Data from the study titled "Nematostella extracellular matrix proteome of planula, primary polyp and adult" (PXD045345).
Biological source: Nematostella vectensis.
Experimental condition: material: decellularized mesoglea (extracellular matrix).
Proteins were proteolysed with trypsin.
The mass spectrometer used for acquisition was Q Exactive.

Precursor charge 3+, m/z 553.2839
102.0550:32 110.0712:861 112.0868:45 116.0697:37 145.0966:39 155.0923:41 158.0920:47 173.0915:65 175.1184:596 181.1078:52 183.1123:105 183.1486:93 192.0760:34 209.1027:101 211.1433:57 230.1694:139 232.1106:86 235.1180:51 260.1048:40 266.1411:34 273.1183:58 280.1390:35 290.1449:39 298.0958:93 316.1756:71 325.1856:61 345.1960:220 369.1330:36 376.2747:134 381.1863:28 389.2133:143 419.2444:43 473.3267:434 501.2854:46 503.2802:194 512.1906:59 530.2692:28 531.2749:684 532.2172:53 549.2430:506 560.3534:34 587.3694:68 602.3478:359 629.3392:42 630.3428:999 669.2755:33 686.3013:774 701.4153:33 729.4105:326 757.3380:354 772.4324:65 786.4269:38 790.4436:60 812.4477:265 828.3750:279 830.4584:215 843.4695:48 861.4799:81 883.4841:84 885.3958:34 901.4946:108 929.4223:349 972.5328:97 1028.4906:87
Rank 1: (+229.16)-DWVVTAAHC(+57.02)VDR
Match confidence: 99%
PTMs: a TMT 6/10/11-plex tag on the N-terminus and carbamidomethylation on C9
Monoisotopic mass: 1656.8245 Da
Precursor mass error: +3.2 ppm
Intensity explained: 83%
Cleavages seen: 11 of 11
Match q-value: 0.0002
Source protein: Peptidase S1 domain-containing protein (NEMVEDRAFT_v1g105779, A7S5Y0)
Species: Nematostella vectensis
Precursor neutral mass: 1656.830 Da
Peak labels:
| m/z | ion |
|---|---|
| 175.1184 | y1 |
| 290.1449 | y2 |
| 389.2133 | y3 |
| 549.2430 | y4 |
| 686.3013 | y5 |
| 757.3380 | y6 |
| 828.3750 | y7 |
| 929.4223 | y8 |
| 1028.4906 | y9 |
| 345.1960 | b1 |
| 531.2749 | b2 |
| 630.3428 | b3 |
| 729.4105 | b4 |
| 830.4584 | b5 |
| 901.4946 | b6 |
| 972.5328 | b7 |
| 158.0920 | y1-NH3 |
| 273.1183 | y2-NH3 |
| 532.2172 | y4-NH3 |
| 669.2755 | y5-NH3 |
| 812.4477 | b5-H2O |
| 883.4841 | b6-H2O |
| 503.2802 | a2 |
| 602.3478 | a3 |
| 701.4153 | a4 |
| 145.0966 | internal TA-CO |
| 173.0915 | internal TA |
| 181.1078 | internal AH-CO |
| 209.1027 | internal AH |
| 232.1106 | internal C(+57.02)V-CO |
| 260.1048 | internal C(+57.02)V |
| 280.1390 | internal AAH |
| 298.0958 | internal HC(+57.02) |
| 369.1330 | internal AHC(+57.02) |
| 381.1863 | internal TAAH |
| 512.1906 | internal HC(+57.02)VD |
| 110.0712 | Imm-H |
| 112.0868 | Imm-R-NH3 |
| 230.1694 | cleaved tag |